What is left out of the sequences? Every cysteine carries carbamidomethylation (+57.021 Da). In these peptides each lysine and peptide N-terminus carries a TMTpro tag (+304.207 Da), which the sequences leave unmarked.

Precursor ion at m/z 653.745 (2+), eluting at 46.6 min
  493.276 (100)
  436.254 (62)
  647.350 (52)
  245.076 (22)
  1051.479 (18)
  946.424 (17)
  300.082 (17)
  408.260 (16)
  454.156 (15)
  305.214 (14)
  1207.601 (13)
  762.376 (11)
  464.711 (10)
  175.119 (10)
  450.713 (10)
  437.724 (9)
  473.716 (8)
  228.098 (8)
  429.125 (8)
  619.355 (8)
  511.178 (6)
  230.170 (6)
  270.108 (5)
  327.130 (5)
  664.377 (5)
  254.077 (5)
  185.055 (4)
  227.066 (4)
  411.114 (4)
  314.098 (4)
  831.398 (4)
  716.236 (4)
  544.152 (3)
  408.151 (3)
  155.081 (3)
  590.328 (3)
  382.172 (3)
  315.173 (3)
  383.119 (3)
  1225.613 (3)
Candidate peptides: {"MGPGDS(+79.97)DED": "99%"}
PTMs: phosphorylation on S6
Formula: C42[13C]7H77N10[15N]2O25PS
Monoisotopic mass: 1305.4757 Da
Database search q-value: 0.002
Cleavage: one end was not made by the enzyme
Order not shown by the fragments: S6-D9
Peak labels: 493.276: b_2 | 436.254: b_1 | 647.350: b_4 | 245.076: y_2-H2O | 946.424: b_7-H3PO4 | 408.260: a_1 | 305.214: whole tag | 762.376: b_5 | 619.355: a_4 | 270.108: PGD internal | 327.130: GPGD internal | 831.398: b_6-H3PO4 | 716.236: y_7-H3PO4 | 155.081: GP internal | 590.328: b_3

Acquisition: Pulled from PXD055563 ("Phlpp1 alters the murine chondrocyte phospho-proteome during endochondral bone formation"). The specimen is from Mus musculus. Recorded for this sample: material: chondrocytes; extract: phosphopeptide enriched (Fe-NTA); fraction: 03. Protein cleavage by trypsin. MS/MS acquired on Orbitrap Fusion Lumos.